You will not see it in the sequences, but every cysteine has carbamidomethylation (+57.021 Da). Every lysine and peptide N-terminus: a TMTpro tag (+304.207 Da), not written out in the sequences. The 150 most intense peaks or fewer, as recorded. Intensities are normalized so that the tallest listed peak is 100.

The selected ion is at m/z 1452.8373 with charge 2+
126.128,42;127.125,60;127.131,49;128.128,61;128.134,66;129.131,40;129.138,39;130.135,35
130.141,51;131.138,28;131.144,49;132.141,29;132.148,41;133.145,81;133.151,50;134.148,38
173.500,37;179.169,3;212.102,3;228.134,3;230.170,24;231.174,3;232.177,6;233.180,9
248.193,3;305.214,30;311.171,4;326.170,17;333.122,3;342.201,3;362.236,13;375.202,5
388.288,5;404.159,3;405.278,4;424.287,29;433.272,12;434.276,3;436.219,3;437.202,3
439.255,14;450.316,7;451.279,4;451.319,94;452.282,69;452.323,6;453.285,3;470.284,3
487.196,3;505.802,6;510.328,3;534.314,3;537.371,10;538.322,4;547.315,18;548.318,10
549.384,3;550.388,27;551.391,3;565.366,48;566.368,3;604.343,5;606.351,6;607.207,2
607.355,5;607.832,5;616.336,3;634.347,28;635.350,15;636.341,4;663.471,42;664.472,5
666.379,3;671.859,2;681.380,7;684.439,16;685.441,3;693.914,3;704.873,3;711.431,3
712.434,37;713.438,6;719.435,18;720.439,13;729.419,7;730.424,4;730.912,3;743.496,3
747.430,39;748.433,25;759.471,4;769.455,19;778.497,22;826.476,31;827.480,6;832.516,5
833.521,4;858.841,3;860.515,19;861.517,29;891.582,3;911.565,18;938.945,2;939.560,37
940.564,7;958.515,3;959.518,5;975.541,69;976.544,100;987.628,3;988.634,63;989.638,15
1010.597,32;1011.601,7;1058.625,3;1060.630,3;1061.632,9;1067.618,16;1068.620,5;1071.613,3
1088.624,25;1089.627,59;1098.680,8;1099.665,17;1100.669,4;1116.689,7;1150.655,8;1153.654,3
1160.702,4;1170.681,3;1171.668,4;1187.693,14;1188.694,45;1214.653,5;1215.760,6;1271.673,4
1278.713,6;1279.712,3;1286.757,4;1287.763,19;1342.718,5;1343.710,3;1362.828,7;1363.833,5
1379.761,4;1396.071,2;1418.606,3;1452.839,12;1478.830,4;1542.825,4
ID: FLFGGLAGM[+15.9949]GATVFVQPLDLVK
Probability correct: 0.90
PTMs: oxidation on M9; Elemental formula: C125[13C]14H220N26[15N]4O34S; Calculated mass: 2903.6480 Da; Intensity explained: 65%; Bonds covered: 20 of 21; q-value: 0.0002; Protein match: Mitochondrial 2-oxoglutarate/malate carrier protein (Slc25a11, A6HG73); Protein positions: 25-46; Species: Rattus norvegicus; Residues the ladder does not order: T12-V13
Peaks accounted for:
| m/z | ion |
|---|---|
| 126.128 | reporter ion |
| 127.125 | reporter ion |
| 127.131 | reporter ion |
| 128.128 | reporter ion |
| 128.134 | reporter ion |
| 129.131 | reporter ion |
| 129.138 | reporter ion |
| 130.135 | reporter ion |
| 130.141 | reporter ion |
| 131.138 | reporter ion |
| 131.144 | reporter ion |
| 132.141 | reporter ion |
| 132.148 | reporter ion |
| 133.145 | reporter ion |
| 133.151 | reporter ion |
| 134.148 | reporter ion |
| 228.134 | internal-VQ |
| 305.214 | tag ion |
| 326.170 | internal-PLD |
| 333.122 | internal-AGM[+15.9949]G |
| 342.201 | internal-LDL |
| 375.202 | internal-FVQ |
| 424.287 | a1 |
| 439.255 | internal-PLDL |
| 451.319 | y1 |
| 452.282 | b1 |
| 452.323 | y1 isotope |
| 453.285 | b1 isotope |
| 537.371 | a2 |
| 538.322 | internal-PLDLV |
| 550.388 | y2 |
| 551.391 | y2 isotope |
| 565.366 | b2 |
| 566.368 | b2 isotope |
| 663.471 | y3 |
| 664.472 | y3 isotope |
| 684.439 | a3 |
| 685.441 | a3 isotope |
| 712.434 | b3 |
| 713.438 | b3 isotope |
| 769.455 | b4 |
| 778.497 | y4 |
| 826.476 | b5 |
| 827.480 | b5 isotope |
| 891.582 | y5 |
| 911.565 | a6 |
| 939.560 | b6 |
| 940.564 | b6 isotope |
| 988.634 | y6 |
| 989.638 | y6 isotope |
| 1010.597 | b7 |
| 1011.601 | b7 isotope |
| 1067.618 | b8 |
| 1068.620 | b8 isotope |
| 1098.680 | y7-H2O |
| 1099.665 | y7-NH3 |
| 1100.669 | y7-NH3 isotope |
| 1116.689 | y7 |
| 1150.655 | b9-CH4SO |
| 1214.653 | b9 |
| 1215.760 | y8 |
| 1271.673 | b10 |
| 1278.713 | b11-CH4SO |
| 1279.712 | b11-CH4SO isotope |
| 1342.718 | b11 |
| 1343.710 | b11 isotope |
| 1362.828 | y9 |
| 1363.833 | y9 isotope |
| 1379.761 | b12-CH4SO |
| 1478.830 | b13-CH4SO |
| 1542.825 | b13 |

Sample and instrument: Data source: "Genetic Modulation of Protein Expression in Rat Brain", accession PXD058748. organism=Rattus norvegicus. Sample details: material: whole brain. Enzyme used for proteolysis: trypsin. Peptides were fragmented with HCD and the spectra were recorded on Orbitrap Fusion.